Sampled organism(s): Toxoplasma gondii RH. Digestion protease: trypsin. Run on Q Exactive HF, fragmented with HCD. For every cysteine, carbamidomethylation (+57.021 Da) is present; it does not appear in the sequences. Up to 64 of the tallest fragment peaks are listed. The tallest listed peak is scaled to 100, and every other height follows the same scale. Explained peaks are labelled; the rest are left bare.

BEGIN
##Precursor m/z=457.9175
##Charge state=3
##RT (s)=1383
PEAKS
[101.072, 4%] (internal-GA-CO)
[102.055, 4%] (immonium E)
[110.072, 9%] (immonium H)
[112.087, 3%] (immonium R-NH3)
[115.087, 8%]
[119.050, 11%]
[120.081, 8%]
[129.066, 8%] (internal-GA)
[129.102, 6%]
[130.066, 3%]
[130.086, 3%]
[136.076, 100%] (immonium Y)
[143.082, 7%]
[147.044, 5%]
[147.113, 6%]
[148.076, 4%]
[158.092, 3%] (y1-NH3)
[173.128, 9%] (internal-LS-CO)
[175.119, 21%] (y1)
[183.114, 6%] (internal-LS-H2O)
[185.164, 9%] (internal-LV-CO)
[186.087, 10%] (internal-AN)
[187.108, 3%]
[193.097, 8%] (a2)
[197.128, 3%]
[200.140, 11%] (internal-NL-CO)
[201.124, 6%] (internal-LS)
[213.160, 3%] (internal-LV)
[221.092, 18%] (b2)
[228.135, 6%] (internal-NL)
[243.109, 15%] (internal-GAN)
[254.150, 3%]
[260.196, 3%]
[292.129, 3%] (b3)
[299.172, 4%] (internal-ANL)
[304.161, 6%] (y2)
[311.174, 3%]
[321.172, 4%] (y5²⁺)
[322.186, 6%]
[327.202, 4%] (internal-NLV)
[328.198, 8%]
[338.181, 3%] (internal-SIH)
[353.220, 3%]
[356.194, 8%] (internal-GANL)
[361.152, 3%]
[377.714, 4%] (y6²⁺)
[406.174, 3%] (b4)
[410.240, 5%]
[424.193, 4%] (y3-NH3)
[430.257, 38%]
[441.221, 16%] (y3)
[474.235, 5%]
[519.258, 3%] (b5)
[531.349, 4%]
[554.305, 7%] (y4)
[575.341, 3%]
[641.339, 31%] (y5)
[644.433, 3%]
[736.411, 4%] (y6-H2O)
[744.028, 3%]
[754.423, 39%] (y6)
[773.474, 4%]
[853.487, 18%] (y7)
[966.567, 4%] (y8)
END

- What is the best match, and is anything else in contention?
  YGANLVLSIHER
Conf.: 0.99

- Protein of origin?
  Heat shock protein (BN1205_022700, A0A125YY58), residues 114 to 125.

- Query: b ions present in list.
  b2, b3, b4 and b5.

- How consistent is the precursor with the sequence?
  Calculated m/z 457.9175 implies an error of 0.0 ppm.